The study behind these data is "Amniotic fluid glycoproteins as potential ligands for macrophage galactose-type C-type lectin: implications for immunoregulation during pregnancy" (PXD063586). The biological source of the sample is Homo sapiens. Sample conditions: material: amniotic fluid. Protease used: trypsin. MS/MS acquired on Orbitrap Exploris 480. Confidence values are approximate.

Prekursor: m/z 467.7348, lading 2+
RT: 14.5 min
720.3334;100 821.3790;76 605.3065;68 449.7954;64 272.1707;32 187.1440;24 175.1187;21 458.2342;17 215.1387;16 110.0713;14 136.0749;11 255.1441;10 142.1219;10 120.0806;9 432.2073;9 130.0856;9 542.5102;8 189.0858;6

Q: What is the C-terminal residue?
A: R, arginine.

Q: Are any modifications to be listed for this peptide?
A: None.

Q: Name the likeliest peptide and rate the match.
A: ITDFGEPR
Confidence: 99%
Other possibilities: none close

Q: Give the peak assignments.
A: 120.0806 is imm(F), 175.1187 is y1, 187.1440 is a2, 215.1387 is b2, 255.1441 is y2-NH3, 272.1707 is y2, 458.2342 is y4, 605.3065 is y5, 720.3334 is y6, 821.3790 is y7

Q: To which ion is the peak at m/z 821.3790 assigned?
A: mz=821.3790; ion=y7; description=the last 7 residues (TDFGEPR), charge 1+

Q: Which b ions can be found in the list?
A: b2.

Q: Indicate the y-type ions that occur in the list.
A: y1, y2, y4, y5, y6 and y7.

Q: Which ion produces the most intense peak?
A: m/z 720.3334 = y6; the last 6 residues (DFGEPR), charge 1+.